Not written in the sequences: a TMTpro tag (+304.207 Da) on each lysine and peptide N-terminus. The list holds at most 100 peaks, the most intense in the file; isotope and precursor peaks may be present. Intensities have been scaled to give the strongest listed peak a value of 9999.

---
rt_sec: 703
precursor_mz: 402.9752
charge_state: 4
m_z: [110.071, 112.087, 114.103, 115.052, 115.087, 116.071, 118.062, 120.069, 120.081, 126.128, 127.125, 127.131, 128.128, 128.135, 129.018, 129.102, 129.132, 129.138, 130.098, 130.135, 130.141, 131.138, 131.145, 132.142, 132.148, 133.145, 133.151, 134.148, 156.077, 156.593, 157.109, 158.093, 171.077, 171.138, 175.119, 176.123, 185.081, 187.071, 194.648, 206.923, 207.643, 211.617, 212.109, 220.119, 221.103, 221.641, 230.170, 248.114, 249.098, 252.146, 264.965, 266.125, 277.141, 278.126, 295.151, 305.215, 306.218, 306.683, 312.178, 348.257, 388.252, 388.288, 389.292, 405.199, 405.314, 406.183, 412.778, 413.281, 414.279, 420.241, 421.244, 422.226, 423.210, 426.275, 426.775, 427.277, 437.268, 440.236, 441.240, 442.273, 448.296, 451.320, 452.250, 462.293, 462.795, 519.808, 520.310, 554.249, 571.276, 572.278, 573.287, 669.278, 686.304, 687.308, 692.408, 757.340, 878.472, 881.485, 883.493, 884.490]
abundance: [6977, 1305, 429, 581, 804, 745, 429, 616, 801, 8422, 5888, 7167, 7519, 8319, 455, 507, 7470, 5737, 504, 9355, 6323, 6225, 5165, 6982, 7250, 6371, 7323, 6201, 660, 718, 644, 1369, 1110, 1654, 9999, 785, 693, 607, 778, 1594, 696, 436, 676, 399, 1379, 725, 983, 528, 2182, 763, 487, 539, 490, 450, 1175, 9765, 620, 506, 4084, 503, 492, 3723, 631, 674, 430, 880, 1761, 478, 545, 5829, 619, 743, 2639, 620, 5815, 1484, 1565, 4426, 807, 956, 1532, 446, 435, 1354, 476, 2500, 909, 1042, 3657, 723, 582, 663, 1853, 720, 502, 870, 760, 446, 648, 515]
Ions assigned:
175.119,y1
312.178,y2
156.593,y2 2+
440.236,y3
571.276,y4
686.304,y5
757.340,y6
420.241,b1
426.775,b2 2+
462.293,b3 2+
519.808,b4 2+
157.109,y1-H2O
158.093,y1-NH3
295.151,y2-NH3
422.226,y3-H2O
423.210,y3-NH3
212.109,y3-NH3 2+
554.249,y4-NH3
669.278,y5-NH3
187.071,internal AN(deam)
266.125,internal QH
110.071,H immonium
112.087,R-NH3 immonium
305.215,cleaved tag
126.128,tag reporter
127.125,tag reporter
127.131,tag reporter
128.128,tag reporter
128.135,tag reporter
129.132,tag reporter
129.138,tag reporter
130.135,tag reporter
130.141,tag reporter
131.138,tag reporter
131.145,tag reporter
132.142,tag reporter
132.148,tag reporter
133.145,tag reporter
133.151,tag reporter
134.148,tag reporter
176.123,y1 M+1
306.218,cleaved tag M+1
421.244,b1 M+1
427.277,b2 2+ M+1
441.240,y3 M+1
462.795,b3 2+ M+1
520.310,b4 2+ M+1
572.278,y4 M+1
687.308,y5 M+1
Rank 1: DKAN(deam)MQHR
Assignment confidence: 99%
Mass error: +1.1 ppm; Share of listed intensity explained: 82%; Backbone bonds with an ion: 7 of 7; Stretches of unproven order: none

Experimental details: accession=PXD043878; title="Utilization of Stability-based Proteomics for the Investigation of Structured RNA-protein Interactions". The material is from Homo sapiens. Sample conditions: strain: LNCaP; material: nuclear lysate. The digesting enzyme was trypsin. Mass spectrometer: Orbitrap Exploris 480. Fragmentation method: HCD.